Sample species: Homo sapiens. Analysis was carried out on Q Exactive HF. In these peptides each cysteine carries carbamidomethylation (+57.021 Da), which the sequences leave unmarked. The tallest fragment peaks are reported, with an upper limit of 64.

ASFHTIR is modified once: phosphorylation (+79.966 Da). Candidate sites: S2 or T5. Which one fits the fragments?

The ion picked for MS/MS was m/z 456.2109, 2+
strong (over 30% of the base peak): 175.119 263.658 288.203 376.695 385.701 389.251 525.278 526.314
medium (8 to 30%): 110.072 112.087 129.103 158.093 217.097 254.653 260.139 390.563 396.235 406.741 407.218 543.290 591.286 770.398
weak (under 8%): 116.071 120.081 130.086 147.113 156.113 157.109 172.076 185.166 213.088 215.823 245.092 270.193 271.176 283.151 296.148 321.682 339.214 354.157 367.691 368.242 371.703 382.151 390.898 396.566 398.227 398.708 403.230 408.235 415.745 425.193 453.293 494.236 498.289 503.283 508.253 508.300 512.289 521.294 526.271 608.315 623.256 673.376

The signal assigned to y4^2+ at 263.658, y3 at 389.251 and y4 at 526.314 is compatible with S2 and not with T5. The site is S2, and the peptide is written AS(+79.97)FHTIR.

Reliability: confident, 99%
What each peak is: 175.119 [y1], 288.203 [y2], 389.251 [y3], 526.314 [y4], 263.658 [y4^2+], 673.376 [y5], 157.109 [y1-H2O], 158.093 [y1-NH3], 270.193 [y2-H2O], 271.176 [y2-NH3], 508.300 [y4-H2O], 254.653 [y4-H2O^2+], 371.703 [y6-H3PO4^2+], 425.193 [b4-H3PO4], 407.218 [parent-H3PO4^2+], 110.072 [imm H], 112.087 [imm R-NH3], 120.081 [imm F]